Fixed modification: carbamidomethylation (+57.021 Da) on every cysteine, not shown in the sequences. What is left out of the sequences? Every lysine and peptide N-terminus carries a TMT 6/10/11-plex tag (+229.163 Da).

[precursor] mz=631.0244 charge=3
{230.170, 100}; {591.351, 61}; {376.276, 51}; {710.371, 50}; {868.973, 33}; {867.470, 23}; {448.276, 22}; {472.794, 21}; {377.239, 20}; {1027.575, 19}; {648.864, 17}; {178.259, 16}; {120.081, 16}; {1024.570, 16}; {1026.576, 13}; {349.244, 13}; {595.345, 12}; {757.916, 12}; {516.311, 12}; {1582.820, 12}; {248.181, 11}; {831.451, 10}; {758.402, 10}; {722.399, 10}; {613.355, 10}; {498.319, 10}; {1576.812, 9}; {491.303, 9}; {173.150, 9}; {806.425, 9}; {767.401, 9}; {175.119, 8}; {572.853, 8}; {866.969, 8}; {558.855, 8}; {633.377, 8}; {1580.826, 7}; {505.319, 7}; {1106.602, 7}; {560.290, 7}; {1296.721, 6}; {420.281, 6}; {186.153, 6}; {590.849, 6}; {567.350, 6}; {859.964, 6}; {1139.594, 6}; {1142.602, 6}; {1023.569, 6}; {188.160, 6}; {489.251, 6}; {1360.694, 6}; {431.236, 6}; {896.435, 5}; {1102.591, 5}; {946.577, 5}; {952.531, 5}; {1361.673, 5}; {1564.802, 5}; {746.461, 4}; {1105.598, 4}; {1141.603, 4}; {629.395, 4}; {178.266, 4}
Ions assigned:
  376.276 y1 +K
  491.303 y2 +D
  498.319 y4^2+ +FK
  591.351 y6^2+ +GE
  1296.721 y7 +N[Deamidated]
  648.864 y7^2+
  722.399 y8^2+ +F
  757.916 y9^2+ +A
  377.239 b1 +F
  448.276 b2 +A
  595.345 b3 +F
  710.371 b4 +N[Deamidated]
  896.435 b6 +GE
  758.402 b9^2+ +FKD
  349.244 a1
  420.281 a2
  567.350 a3
  120.081 imm(F)
  230.170 whole tag
Sequences that fit:
1. FAFN[Deamidated]GEFKDK - 99%
PTMs: deamidation on N4 | Elemental formula: C81[13C]12H138N15[15N]3O23 | Monoisotopic mass: 1890.0496 Da | Mass error: +0.9 ppm | Observed mass: 1890.051 Da

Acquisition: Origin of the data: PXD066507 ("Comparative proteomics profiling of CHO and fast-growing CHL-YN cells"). The sample derives from Cricetulus griseus. The digest was prepared with trypsin. Setup: Orbitrap Fusion Lumos, HCD.